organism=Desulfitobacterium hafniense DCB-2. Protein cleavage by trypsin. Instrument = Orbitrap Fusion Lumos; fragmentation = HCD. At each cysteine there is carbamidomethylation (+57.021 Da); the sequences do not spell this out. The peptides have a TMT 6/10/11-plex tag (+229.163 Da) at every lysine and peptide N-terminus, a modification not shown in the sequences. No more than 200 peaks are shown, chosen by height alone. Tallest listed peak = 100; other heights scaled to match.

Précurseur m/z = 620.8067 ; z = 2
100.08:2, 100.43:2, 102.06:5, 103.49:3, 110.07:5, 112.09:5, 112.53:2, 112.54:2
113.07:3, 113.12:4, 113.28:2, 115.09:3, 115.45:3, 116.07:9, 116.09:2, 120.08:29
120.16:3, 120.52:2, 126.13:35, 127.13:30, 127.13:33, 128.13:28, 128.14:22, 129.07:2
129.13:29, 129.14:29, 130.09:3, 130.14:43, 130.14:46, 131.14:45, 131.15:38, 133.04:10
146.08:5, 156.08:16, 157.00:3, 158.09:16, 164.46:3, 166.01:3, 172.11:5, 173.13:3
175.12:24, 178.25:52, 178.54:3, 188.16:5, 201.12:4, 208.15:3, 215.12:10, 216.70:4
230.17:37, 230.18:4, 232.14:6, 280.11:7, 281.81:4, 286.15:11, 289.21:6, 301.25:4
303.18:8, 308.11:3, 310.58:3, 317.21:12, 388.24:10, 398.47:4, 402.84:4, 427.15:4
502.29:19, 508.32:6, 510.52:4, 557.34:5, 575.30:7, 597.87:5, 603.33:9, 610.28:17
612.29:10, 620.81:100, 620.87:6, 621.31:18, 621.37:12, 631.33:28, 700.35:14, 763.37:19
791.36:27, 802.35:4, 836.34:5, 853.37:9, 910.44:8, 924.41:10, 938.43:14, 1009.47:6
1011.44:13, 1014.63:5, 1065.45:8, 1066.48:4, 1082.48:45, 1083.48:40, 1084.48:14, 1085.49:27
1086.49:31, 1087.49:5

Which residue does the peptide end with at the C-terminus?
Arginine (R)

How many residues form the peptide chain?
Its length is 9 residues.

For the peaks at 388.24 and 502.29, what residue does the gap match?
Gap 114.05: asparagine (N), residue mass 114.04.

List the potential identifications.
SANECFAGR
Match confidence: 99%

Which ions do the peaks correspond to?
102.06	imm E
112.09	imm R-NH3
120.08	imm F
126.13	tag reporter
127.13	tag reporter
127.13	tag reporter
128.13	tag reporter
128.14	tag reporter
129.13	tag reporter
129.14	tag reporter
130.14	tag reporter
130.14	tag reporter
131.14	tag reporter
131.15	tag reporter
133.04	imm C(cam)
158.09	y1-NH3
175.12	y1
215.12	y2-NH3
230.17	intact tag
232.14	y2
286.15	y3-NH3
289.21	a1
303.18	y3
317.21	b1
388.24	b2
502.29	b3
603.33	a4
610.28	y5
612.29	precursor-NH3++
620.81	precursor++
621.31	precursor++ 13C
631.33	b4
763.37	a5
791.36	b5
836.34	y7-NH3
853.37	y7
910.44	a6
924.41	y8
938.43	b6
1009.47	b7

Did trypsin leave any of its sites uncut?
None were missed.

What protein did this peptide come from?
Zinc finger CDGSH-type domain protein (Dhaf_0591, B8FV11), residues 138 to 146.

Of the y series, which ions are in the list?
y1, y2, y3, y5, y7 and y8.

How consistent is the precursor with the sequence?
The error is +9.6 ppm relative to the theoretical m/z of 620.8007.